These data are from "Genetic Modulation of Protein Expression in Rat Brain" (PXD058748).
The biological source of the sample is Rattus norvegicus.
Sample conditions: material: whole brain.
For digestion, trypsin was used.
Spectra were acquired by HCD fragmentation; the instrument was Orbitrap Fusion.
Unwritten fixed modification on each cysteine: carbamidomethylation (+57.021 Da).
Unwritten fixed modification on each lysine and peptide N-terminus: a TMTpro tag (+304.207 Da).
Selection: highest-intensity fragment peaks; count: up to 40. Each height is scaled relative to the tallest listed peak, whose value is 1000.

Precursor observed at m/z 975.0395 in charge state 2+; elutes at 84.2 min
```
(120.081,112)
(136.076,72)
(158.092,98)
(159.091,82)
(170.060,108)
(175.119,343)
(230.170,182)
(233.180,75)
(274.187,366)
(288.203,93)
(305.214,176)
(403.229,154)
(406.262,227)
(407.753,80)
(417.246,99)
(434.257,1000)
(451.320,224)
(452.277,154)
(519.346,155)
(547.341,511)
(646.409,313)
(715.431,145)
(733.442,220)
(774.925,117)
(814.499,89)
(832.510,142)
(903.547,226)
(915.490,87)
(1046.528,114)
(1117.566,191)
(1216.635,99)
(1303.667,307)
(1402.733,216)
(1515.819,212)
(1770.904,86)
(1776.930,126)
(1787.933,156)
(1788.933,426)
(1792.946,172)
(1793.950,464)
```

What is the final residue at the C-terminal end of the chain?
R = arginine.

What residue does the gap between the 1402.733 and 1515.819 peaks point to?
The gap amounts to 113.086; the matching residue is leucine or isoleucine (L/I) at residue mass 113.084.

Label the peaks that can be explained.
175.12 [y(1) +R] | 274.19 [y(2) +V] | 403.23 [y(3) +E] | 915.49 [y(8)] | 1046.53 [y(9) +M] | 1117.57 [y(10) +A] | 1216.64 [y(11) +V] | 1303.67 [y(12) +S] | 1402.73 [y(13) +V] | 1515.82 [y(14) +I] | 434.26 [b(1) +E] | 547.34 [b(2) +I] | 646.41 [b(3) +V] | 733.44 [b(4) +S] | 832.51 [b(5) +V] | 903.55 [b(6) +A] | 158.09 [y(1)-NH3] | 715.43 [b(4)-H2O] | 814.50 [b(5)-H2O] | 406.26 [a(1)] | 519.35 [a(2)] | 305.21 [whole tag]

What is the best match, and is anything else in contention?
EIVSVAMAQALEEVR
How sure: 0.99

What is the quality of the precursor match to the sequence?
The calculated m/z is 975.0385, so the error is +1.0 ppm.